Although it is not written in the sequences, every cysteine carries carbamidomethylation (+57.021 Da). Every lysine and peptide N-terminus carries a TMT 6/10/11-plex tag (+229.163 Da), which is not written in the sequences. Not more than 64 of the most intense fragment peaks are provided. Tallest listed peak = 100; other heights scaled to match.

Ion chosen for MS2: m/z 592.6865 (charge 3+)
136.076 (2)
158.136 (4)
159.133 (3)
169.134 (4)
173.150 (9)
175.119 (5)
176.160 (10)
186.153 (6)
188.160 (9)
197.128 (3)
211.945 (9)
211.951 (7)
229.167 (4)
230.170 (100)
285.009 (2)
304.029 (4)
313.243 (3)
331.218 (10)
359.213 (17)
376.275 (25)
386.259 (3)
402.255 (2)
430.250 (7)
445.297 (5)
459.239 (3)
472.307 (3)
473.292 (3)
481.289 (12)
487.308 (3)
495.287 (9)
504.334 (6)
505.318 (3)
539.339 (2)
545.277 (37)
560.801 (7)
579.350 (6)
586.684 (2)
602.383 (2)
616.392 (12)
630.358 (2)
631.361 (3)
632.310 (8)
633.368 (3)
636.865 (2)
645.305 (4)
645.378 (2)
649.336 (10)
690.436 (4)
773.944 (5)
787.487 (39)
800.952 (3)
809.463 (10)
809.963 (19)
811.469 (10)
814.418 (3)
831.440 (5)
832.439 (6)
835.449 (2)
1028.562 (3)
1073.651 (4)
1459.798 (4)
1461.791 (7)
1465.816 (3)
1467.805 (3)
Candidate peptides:
- EADSKPVSQK: 0.99
Formula: C69[13C]12H137N16[15N]3O24; Calculated monoisotopic mass: 1775.0397 Da; Measured neutral mass: 1775.038 Da; Residues the ladder does not order: V7-S8
Marked peaks:
136.076 (2) unknown
158.136 (4) unknown
159.133 (3) unknown
169.134 (4) unknown
173.150 (9) unknown
175.119 (5) unknown
176.160 (10) unknown
186.153 (6) unknown
188.160 (9) unknown
197.128 (3) unknown
211.945 (9) unknown
211.951 (7) unknown
229.167 (4) unknown
230.170 (100) cleaved tag
285.009 (2) unknown
304.029 (4) unknown
313.243 (3) unknown
331.218 (10) a1
359.213 (17) b1
376.275 (25) y1
386.259 (3) unknown
402.255 (2) a2
430.250 (7) b2
445.297 (5) unknown
459.239 (3) unknown
472.307 (3) unknown
473.292 (3) unknown
481.289 (12) unknown
487.308 (3) y2-NH3
495.287 (9) b5²⁺
504.334 (6) y2
505.318 (3) unknown
539.339 (2) unknown
545.277 (37) b3
560.801 (7) unknown
579.350 (6) unknown
586.684 (2) prec-H2O³⁺
602.383 (2) unknown
616.392 (12) y7²⁺
630.358 (2) unknown
631.361 (3) internal ADSK
632.310 (8) b4
633.368 (3) unknown
636.865 (2) b8²⁺
645.305 (4) unknown
645.378 (2) unknown
649.336 (10) unknown
690.436 (4) y4
773.944 (5) unknown
787.487 (39) y5
800.952 (3) unknown
809.463 (10) unknown
809.963 (19) unknown
811.469 (10) unknown
814.418 (3) unknown
831.440 (5) unknown
832.439 (6) unknown
835.449 (2) unknown
1028.562 (3) unknown
1073.651 (4) unknown
1459.798 (4) unknown
1461.791 (7) unknown
1465.816 (3) unknown
1467.805 (3) unknown

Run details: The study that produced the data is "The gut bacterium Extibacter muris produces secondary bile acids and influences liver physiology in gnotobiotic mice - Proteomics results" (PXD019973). The sample analysed here came from Mus musculus. Sample conditions: material: liver. Peptides were generated by digestion with trypsin. Which instrument? Q Exactive HF.